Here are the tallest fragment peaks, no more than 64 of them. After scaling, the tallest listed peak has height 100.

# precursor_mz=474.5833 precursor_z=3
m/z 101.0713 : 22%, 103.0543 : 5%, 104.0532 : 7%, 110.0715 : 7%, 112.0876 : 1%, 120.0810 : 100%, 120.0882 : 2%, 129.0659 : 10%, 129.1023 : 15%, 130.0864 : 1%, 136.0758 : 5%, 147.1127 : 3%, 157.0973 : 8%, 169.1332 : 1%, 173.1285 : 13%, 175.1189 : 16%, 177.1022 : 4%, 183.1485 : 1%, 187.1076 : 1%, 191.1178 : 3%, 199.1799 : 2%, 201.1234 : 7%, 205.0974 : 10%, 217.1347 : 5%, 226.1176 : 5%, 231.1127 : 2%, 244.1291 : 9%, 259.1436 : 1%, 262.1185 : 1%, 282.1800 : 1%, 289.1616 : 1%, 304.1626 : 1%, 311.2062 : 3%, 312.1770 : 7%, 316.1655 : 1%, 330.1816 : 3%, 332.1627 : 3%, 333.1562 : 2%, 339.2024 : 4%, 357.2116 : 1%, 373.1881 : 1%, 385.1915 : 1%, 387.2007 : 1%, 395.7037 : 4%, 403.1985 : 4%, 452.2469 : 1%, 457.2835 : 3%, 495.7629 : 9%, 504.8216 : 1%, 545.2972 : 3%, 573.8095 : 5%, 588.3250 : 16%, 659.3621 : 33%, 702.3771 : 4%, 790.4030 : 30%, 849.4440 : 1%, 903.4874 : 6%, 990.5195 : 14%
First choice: GAFGVSLMALYHR, 99%
Formula: C65H100N18O16S; Calculated mass: 1420.7285 Da; Error: -0.3 ppm; Matched intensity: 88%; From protein: NACHT domain-containing protein (NEMVEDRAFT_v1g94204, A7RUS0); Residues: 619-631; Species: Nematostella vectensis; Neutral mass: 1420.728 Da; Residues the ladder does not order: G1-A2, L10-Y11
Identified fragments: a2 at 101.07, Imm-M at 104.05, Imm-H at 110.07, Imm-R-NH3 at 112.09, Imm-F at 120.08, b2 at 129.07, internal GV-CO at 129.10, Imm-Y at 136.08, internal GV at 157.10, internal SL-CO at 173.13, y1 at 175.12, internal FG-CO at 177.10, internal VS at 187.11, internal SL at 201.12, internal FG at 205.10, internal GVS-H2O at 226.12, internal GVS at 244.13, y2 at 312.18, y5^2 at 330.18, internal SLM at 332.16, b4 at 333.16, internal GVSL at 357.21, y6^2 at 395.70, internal SLMA at 403.20, y7^2 at 452.25, y8^2 at 495.76, y9^2 at 545.30, y10^2 at 573.81, y4 at 588.33, y5 at 659.36, y6 at 790.40, y7 at 903.49, y8 at 990.52

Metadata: Biological source: Nematostella vectensis. Enzyme used for proteolysis: trypsin. Spectra from Q Exactive, fragmentation method HCD.